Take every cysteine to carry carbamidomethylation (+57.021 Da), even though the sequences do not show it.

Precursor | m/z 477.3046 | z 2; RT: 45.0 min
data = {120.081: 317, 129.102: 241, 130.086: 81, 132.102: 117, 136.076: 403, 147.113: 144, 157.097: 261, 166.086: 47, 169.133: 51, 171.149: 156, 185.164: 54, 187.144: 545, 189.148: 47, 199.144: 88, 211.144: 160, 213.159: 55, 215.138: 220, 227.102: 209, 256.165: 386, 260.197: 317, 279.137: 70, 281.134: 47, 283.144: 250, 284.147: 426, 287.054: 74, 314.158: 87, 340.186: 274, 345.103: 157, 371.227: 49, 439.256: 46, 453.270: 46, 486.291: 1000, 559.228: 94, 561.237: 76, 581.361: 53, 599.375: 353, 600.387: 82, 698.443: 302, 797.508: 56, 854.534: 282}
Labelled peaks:
129.102,a2
130.086,y1-NH3
147.113,y1
157.097,b2
171.149,int(VV-CO)
185.164,int(VL-CO)
199.144,int(VV)
211.144,int(LP)
213.159,int(VL)
227.102,int(PE)
256.165,b3
260.197,y2
340.186,int(LPE)
371.227,y3-H2O
439.256,int(VLPE)
453.270,int(LPEL)
486.291,y4
581.361,y5-H2O
599.375,y5
698.443,y6
797.508,y7
854.534,y8
Candidate: VGVVLPELK
Probability correct: 99%
Mods: none
Calculated mass: 952.5957 Da
Error: -1.1 ppm
Share of listed intensity explained: 60%
Backbone bonds with an ion: 7 of 8
Observed mass: 952.595 Da
Cleavage: one end was not made by the enzyme
Order taken from the database: P6-E7

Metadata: Protease: trypsin. Mass spectrometer Q Exactive, fragmentation HCD.